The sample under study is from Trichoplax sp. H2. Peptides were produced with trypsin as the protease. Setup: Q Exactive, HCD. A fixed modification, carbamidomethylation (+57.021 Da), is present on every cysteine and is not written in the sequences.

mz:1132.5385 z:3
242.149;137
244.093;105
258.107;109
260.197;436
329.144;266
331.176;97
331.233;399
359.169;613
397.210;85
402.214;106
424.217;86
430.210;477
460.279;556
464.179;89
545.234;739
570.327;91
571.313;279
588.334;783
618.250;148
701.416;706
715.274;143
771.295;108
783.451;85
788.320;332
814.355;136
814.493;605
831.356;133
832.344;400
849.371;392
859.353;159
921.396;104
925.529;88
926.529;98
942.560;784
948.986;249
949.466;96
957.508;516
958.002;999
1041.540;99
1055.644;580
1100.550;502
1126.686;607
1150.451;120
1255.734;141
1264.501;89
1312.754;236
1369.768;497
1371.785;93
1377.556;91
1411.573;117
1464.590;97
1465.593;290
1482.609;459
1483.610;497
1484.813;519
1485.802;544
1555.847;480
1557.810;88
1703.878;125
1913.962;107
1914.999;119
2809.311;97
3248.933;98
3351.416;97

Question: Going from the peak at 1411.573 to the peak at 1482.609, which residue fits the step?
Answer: Gap of 71.036 observed, consistent with residue mass 71.037 for alanine (A).

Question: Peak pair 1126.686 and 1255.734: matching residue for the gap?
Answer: Subtraction gives 129.048, which matches the residue mass of glutamate (E) (129.043).

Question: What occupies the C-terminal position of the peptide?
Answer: Lysine, symbol K.

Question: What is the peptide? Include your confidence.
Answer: YGQDATNVGDEGGFAPNFADGGEALQLLQEAIK (high)

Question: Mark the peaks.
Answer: [(242.149, "LQ internal"), (244.093, "QD internal"), (258.107, "QE internal"), (260.197, "y(2)"), (329.144, "QEA internal"), (331.233, "y(3)"), (359.169, "PNF internal"), (430.210, "FAPN internal"), (460.279, "y(4)"), (464.179, "b(4)"), (545.234, "PNFAD internal"), (570.327, "y(5)-18"), (571.313, "y(5)-17"), (588.334, "y(5)"), (618.250, "b(6)-18"), (701.416, "y(6)"), (814.493, "y(7)"), (831.356, "b(8)-18"), (832.344, "b(8)-17"), (849.371, "b(8)"), (925.529, "y(8)-17"), (926.529, "y(8)-17 M+1"), (942.560, "y(8)"), (948.986, "y(18)-17^2"), (957.508, "y(18)^2"), (958.002, "y(18)^2 M+1"), (1055.644, "y(9)"), (1126.686, "y(10)"), (1150.451, "b(11)"), (1255.734, "y(11)"), (1264.501, "b(13)"), (1312.754, "y(12)"), (1369.768, "y(13)"), (1411.573, "b(14)"), (1464.590, "b(15)-18"), (1465.593, "b(15)-17"), (1482.609, "b(15)"), (1483.610, "b(15) M+1"), (1484.813, "y(14)"), (1555.847, "y(15)"), (1913.962, "y(18)")]

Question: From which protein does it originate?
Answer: Enolase (TRIADDRAFT_37880, B3RZY5, Trichoplax adhaerens), residues 204 to 236.

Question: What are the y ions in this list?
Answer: y2, y3, y4, y5, y6, y7, y8, y9, y10, y11, y12, y13, y14, y15 and y18.

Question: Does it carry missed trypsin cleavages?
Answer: Missed cleavages: none.

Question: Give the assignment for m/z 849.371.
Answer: At m/z 849.371 the ion is b(8), which denotes the first 8 residues (YGQDATNV), charge 1+.